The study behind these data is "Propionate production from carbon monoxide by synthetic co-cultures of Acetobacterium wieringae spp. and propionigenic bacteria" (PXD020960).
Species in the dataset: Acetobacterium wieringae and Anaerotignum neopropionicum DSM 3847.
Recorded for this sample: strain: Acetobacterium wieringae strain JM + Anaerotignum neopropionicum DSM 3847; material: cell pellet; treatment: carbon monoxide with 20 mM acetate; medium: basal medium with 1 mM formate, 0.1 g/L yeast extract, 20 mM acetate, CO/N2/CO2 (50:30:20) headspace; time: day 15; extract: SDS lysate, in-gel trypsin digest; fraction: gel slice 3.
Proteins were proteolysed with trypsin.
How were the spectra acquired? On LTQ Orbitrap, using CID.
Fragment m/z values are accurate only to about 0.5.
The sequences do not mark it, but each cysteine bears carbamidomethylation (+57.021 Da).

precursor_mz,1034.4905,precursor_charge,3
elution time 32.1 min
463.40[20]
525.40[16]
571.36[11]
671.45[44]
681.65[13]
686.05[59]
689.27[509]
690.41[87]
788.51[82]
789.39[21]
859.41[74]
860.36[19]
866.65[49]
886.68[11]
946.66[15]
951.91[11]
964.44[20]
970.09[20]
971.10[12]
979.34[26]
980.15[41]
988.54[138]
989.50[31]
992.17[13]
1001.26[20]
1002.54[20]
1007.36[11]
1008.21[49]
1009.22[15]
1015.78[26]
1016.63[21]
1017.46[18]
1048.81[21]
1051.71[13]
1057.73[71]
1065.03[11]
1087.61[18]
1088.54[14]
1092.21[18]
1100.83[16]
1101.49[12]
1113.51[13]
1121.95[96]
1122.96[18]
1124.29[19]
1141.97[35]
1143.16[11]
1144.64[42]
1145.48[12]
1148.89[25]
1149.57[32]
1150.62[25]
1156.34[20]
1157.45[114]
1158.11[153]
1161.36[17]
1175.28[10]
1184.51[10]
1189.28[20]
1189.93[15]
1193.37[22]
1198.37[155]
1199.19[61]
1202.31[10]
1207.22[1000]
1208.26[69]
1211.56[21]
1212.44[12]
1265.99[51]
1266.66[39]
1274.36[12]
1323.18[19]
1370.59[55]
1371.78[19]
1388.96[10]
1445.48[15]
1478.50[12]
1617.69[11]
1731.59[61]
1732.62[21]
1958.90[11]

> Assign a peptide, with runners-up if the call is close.
LVMNLGYSHPVEM[Oxidation]EDPEGVEAVPETNTK (98%)

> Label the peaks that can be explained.
686.05 (y13++) | 689.27 (y6+) | 690.41 (y6+ isotope) | 788.51 (y7+) | 789.39 (y7+ isotope) | 859.41 (y8+) | 860.36 (y8+ isotope) | 866.65 (b15++) | 979.34 (b17++) | 988.54 (y9+) | 989.50 (y9+ isotope) | 1008.21 (b18++) | 1057.73 (b19++) | 1121.95 (b20++) | 1144.64 (y11+) | 1145.48 (y11+ isotope) | 1156.34 (y21++) | 1157.45 (b21++) | 1198.37 (b22-H2O++ or b22-NH3++) | 1207.22 (b22++) | 1211.56 (b11+) | 1212.44 (b11+ isotope) | 1265.99 (y23++) | 1731.59 (b15+) | 1732.62 (b15+ isotope)

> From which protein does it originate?
Large ribosomal subunit protein uL6 (rplF, A0A1F2PM65, Acetobacterium wieringae), residues 103 to 130.